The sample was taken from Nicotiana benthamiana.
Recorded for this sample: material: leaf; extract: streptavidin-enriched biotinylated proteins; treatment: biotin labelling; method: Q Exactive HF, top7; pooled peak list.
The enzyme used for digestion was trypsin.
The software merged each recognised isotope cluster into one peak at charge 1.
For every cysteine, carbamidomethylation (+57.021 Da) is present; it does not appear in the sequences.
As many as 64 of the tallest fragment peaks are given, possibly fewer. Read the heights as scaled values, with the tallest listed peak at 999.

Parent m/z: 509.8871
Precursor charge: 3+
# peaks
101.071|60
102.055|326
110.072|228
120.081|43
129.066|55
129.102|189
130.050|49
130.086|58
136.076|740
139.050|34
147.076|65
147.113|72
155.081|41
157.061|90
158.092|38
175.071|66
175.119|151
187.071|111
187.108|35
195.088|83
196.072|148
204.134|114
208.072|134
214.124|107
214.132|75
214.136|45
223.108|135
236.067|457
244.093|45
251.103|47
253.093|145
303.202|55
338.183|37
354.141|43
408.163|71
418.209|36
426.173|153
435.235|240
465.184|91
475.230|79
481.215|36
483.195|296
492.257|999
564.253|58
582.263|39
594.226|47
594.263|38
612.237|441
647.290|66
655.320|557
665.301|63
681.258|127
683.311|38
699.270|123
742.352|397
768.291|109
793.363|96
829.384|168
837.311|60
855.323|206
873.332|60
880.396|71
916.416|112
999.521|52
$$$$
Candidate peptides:
1. HGSGSGQ(deam)SSSYGPYR | very strong, 99%
Mods: deamidation on Q7
Elemental formula: C63H90N20O25
Theoretical neutral mass: 1526.6386 Da
Mass error: +0.6 ppm
Explained intensity: 68%
Backbone bonds with an ion: 11 of 14
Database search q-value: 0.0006
Neutral mass: 1526.639 Da
What each peak is: 110.072: imm. H, 136.076: imm. Y, 147.076: int. SS-CO, 155.081: int. GP, 157.061: int. SS-H2O, 158.092: y1-NH3, 175.071: int. SS, 175.119: y1, 187.071: int. GQ(deam), 195.088: b2, 223.108: int. SY-CO, 251.103: int. SY, 338.183: y2, 408.163: b5-H2O, 418.209: y3-NH3, 426.173: b5, 435.235: y3, 465.184: b6-H2O, 475.230: y4-NH3, 483.195: b6, 492.257: y4, 594.226: b7-H2O, 612.237: b7, 655.320: y5, 681.258: b8-H2O, 699.270: b8, 742.352: y6, 768.291: b9-H2O, 829.384: y7, 855.323: b10-H2O, 873.332: b10, 916.416: y8